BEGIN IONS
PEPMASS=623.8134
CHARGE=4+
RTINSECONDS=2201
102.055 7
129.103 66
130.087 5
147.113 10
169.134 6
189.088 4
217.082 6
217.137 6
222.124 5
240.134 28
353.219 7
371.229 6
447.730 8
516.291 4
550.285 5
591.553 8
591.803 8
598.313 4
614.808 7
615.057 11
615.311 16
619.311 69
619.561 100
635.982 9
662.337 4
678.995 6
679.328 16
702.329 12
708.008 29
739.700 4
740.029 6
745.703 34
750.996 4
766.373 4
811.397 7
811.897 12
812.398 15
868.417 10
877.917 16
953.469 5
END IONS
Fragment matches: 147.113 = y1 | 550.285 = y5 | 679.328 = y6 | 447.730 = y8^2+ | 702.329 = y12^2+ | 766.373 = y13^2+ | 868.417 = y15^2+ | 953.469 = y17^2+ | 635.982 = y17^3+ | 678.995 = y18^3+ | 708.008 = y19^3+ | 745.703 = y20^3+ | 591.553 = y21^4+ | 371.229 = b3 | 129.103 = y1-18 | 130.087 = y1-17 | 240.134 = b2-18 | 353.219 = b3-18 | 662.337 = b12-18^2+ | 102.055 = a1 | 619.311 = precursor-18^4+ | 619.561 = precursor-17^4+ | 189.088 = int(ST) | 217.082 = int(SE) | 591.803 = y21^4+ isotope
Call: EKLSEGLGFKHDQESKESTTNK
Estimated probability: 99%
Also possible: -
Formula: C105H170N30O40
Monoisotopic mass: 2491.2191 Da
Precursor mass error: +2.2 ppm
Explained intensity: 79%
Cleavages seen: 12 of 21

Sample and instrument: Sample details: material: tempeh; extract: SDS lysate, S-Trap tryptic peptides. Protein cleavage by trypsin. Instrument used: Orbitrap Exploris 480. Fragmentation used: HCD.